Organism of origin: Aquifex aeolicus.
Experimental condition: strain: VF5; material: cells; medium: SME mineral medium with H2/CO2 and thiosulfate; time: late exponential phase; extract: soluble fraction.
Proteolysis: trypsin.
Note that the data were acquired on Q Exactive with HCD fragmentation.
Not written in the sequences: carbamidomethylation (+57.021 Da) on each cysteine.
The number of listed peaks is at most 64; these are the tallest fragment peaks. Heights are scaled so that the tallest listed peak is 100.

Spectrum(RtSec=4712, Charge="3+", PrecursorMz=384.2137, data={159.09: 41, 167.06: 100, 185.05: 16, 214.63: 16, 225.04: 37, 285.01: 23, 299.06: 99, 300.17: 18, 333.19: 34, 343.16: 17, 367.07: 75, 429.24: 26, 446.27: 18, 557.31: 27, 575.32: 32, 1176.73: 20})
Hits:
1. KVNSFELWK (very high)
Molecular formula: C55H83N13O14 | Intensity explained: 30% | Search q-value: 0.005 | Source protein: Ribonucleoside-diphosphate reductase subunit alpha (nrdA, O66503) | Protein positions: 439-447 | Protein's organism: Aquifex aeolicus | Neutral mass: 1149.619 Da | Order not shown by the fragments: K1-S4, W8-K9
Interpreted peaks:
159.09	immonium W
333.19	y2
575.32	y4
557.31	y4-18
429.24	b4
446.27	y3